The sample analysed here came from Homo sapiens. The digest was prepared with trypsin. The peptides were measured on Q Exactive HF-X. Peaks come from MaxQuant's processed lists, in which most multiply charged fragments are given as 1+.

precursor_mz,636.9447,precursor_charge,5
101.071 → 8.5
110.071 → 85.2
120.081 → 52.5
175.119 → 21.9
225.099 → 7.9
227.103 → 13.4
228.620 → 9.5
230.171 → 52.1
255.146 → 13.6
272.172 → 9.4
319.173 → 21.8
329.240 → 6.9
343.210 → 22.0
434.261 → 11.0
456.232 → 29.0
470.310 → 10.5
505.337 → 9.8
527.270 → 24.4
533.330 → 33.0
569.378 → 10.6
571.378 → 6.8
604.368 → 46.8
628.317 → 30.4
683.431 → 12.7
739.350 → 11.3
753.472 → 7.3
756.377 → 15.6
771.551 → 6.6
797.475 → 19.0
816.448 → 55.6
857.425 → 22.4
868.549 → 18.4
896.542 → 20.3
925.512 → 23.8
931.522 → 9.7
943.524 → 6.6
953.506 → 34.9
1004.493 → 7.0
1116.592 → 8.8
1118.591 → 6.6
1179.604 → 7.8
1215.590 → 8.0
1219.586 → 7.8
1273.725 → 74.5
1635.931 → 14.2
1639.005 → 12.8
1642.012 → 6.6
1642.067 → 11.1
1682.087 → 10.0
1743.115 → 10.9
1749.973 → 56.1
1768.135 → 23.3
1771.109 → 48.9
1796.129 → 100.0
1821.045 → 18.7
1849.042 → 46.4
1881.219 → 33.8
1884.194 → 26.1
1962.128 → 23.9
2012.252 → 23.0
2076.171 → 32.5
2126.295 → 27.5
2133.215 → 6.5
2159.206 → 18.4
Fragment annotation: y1 = 175.119 | y3 = 319.173 | y4 = 456.232 | y4^2 = 228.620 | y5 = 527.270 | y6 = 628.317 | y7 = 756.377 | y8 = 857.425 | y9 = 1004.493 | y11 = 1219.586 | b2 = 434.261 | b3 = 533.330 | b4 = 604.368 | b6 = 816.448 | b7 = 953.506 | b9 = 1179.604 | b11 = 1635.931 | b12 = 1749.973 | b13 = 1849.042 | b14 = 1962.128 | b15 = 2076.171 | y7-17 = 739.350 | b16-18 = 2159.206 | a3 = 505.337 | a7 = 925.512 | a13 = 1821.045 | internal HS = 225.099 | internal PE = 227.103 | internal VK(+229.16)N = 571.378 | internal PEVK(+229.16) = 683.431 | internal PEVK(+229.16)N = 797.475 | internal PEVK(+229.16)NV = 896.542 | imm(Q) = 101.071 | imm(H) = 110.071 | imm(F) = 120.081 | whole tag = 230.171
Possible sequences:
* (+229.16)-FGVAPDHPEVK(+229.16)NVINTFTQTAHSGR | 0.99
PTMs: a TMT 6/10/11-plex tag on the N-terminus and a TMT 6/10/11-plex tag on K11
Precursor error: -0.3 ppm
Explained intensity: 62%
Bond coverage: 19 of 24
From protein: NADPH:adrenodoxin oxidoreductase, mitochondrial (FDXR, P22570)
Protein positions: 80-104